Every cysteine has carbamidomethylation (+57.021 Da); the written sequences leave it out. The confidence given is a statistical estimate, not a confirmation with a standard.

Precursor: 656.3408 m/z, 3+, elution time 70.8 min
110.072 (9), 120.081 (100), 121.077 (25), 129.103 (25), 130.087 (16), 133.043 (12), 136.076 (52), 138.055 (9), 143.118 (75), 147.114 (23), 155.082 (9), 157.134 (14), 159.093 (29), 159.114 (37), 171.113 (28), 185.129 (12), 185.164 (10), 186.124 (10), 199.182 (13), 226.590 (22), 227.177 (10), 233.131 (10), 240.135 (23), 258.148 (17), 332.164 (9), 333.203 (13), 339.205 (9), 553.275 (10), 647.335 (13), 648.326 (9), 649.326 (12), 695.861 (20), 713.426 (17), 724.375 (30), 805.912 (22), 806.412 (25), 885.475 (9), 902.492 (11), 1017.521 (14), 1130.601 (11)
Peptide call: GLSVYGPYLDHVLGYWK
Certainty: 99%
Next best: -
Modified residues: none
Molecular formula: C96H135N21O24
Mass error: +0.9 ppm
Matched intensity: 60%
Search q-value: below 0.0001
Observed mass: 1966.001 Da
Peaks accounted for: 147.114 = y1, 553.275 = y4, 902.492 = y7, 1017.521 = y8, 1130.601 = y9, 647.335 = y10++, 695.861 = y11++, 724.375 = y12++, 805.912 = y13++, 171.113 = b2, 258.148 = b3, 129.103 = y1-H2O, 130.087 = y1-NH3, 649.326 = y5-NH3, 885.475 = y7-NH3, 240.135 = b3-H2O, 339.205 = b4-H2O, 143.118 = a2, 155.082 = int(GP), 110.072 = Imm-H, 136.076 = Imm-Y, 159.093 = Imm-W, 806.412 = y13++ isotope

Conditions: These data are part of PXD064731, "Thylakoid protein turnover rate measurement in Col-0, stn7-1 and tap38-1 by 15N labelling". The sample was prepared from Arabidopsis thaliana. Sample conditions: strain: Col-0; genotype: wild type; treatment: 15N metabolic labelling. Proteolysis was carried out with trypsin. Fragmentation: HCD; instrument: Orbitrap Exploris 240.